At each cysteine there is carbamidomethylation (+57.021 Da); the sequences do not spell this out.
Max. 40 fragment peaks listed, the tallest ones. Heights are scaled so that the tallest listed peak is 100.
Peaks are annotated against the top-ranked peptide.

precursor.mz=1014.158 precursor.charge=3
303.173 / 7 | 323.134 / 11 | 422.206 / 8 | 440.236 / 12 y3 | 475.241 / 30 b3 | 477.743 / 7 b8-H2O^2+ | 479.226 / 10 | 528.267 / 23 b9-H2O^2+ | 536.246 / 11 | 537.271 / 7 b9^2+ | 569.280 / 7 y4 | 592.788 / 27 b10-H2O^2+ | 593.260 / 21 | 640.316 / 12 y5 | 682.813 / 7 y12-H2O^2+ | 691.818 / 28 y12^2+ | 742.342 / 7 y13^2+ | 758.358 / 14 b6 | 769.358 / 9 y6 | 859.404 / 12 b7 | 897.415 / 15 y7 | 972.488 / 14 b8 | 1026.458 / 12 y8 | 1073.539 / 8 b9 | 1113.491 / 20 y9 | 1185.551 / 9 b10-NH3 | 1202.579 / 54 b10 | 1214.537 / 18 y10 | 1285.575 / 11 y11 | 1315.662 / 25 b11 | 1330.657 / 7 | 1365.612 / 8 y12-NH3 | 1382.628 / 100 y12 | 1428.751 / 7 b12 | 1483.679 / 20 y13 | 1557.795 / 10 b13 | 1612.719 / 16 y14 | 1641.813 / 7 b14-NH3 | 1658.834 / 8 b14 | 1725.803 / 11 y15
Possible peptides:
- (carb)-RFQPGETLTEILETPATSEQEAEHQR (confidence 99%)
Modifications: carbamylation on the N-terminus
Chemical formula: C128H202N38O48
Theoretical neutral mass: 3039.4534 Da
Matched intensity: 89%
Bonds covered: 19 of 25
From protein: Ras GTPase-activating-like protein IQGAP1 (IQGAP1, P46940)
Residues the ladder does not order: R1-Q3, P4-E6, H24-R26

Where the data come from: The sample derives from Homo sapiens. The sample: clinical group: histologically normal; time: adult; material: natural killer cells; extract: basic reversed-phase peptide fractionation; method: basic reversed-phase fractionation, LTQ Orbitrap Elite; fraction: 11. The method of fragmentation was HCD.